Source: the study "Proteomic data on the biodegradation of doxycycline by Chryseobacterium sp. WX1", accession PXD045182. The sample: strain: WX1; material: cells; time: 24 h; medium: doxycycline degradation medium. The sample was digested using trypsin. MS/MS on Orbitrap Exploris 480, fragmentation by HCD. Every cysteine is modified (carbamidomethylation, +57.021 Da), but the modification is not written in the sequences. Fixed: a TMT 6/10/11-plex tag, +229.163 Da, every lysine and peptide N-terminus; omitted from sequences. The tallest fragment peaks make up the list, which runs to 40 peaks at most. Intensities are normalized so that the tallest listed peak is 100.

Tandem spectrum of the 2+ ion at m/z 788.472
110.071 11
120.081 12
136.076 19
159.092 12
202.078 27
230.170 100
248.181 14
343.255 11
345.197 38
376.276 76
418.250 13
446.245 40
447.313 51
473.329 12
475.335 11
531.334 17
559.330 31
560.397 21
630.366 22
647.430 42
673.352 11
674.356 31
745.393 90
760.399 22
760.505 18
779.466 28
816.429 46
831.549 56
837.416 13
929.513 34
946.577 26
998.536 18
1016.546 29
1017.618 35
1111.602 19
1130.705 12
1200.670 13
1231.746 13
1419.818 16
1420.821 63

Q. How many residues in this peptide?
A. It has 11 residues.

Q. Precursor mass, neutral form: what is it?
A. First m/z − 1.00728, then × 2: 1574.929 Da.

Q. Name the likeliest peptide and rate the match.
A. DTIADALSIAK
Confidence: secure
Alternative assignments: n/a

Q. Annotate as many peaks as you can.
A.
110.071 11 n/a
120.081 12 n/a
136.076 19 n/a
159.092 12 n/a
202.078 27 n/a
230.170 100 cleaved tag
248.181 14 n/a
343.255 11 n/a
345.197 38 b1
376.276 76 y1
418.250 13 a2
446.245 40 b2
447.313 51 y2
473.329 12 n/a
475.335 11 n/a
531.334 17 a3
559.330 31 b3
560.397 21 y3
630.366 22 b4
647.430 42 y4
673.352 11 n/a
674.356 31 n/a
745.393 90 b5
760.399 22 n/a
760.505 18 n/a
779.466 28 p-H2O²⁺
816.429 46 b6
831.549 56 y6
837.416 13 n/a
929.513 34 b7
946.577 26 y7
998.536 18 b8-H2O
1016.546 29 b8
1017.618 35 y8
1111.602 19 n/a
1130.705 12 y9
1200.670 13 b10
1231.746 13 y10
1419.818 16 n/a
1420.821 63 n/a